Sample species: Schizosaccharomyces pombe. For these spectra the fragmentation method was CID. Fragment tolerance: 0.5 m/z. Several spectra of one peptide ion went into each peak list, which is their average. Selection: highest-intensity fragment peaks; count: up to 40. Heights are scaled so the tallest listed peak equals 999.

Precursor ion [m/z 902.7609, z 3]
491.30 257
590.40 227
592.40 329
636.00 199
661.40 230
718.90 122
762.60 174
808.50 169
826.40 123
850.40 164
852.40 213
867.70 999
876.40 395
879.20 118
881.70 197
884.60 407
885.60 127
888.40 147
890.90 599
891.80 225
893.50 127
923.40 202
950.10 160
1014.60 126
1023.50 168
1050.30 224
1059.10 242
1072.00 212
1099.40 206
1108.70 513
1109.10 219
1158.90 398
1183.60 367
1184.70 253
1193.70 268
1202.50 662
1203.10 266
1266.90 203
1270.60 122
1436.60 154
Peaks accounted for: 491.30 -> y5+; 590.40 -> y6+; 592.40 -> y11++; 636.00 -> y12++; 661.40 -> y7+; 718.90 -> b13++; 762.60 -> b14++; 808.50 -> y8+; 923.40 -> y9+; 950.10 -> b17++; 1014.60 -> b18-H2O++; 1023.50 -> b18++; 1059.10 -> b19++; 1072.00 -> y20++; 1108.70 -> b20++; 1158.90 -> b21++; 1183.60 -> y11+; 1184.70 -> y11+ 13C; 1193.70 -> b22-H2O++; 1202.50 -> b22++; 1266.90 -> b24++; 1270.60 -> y12+; 1436.60 -> b13+
Hits:
1. EYSAITSIHFSAESPYDFAVTSGAR: 0.99
Formula: C121H176N30O41 | Intensity explained: 55% | Bond coverage: 11 of 24 | From protein: U3 small nucleolar RNA-associated protein 15 (utp15, O94365) | Residues: 38-62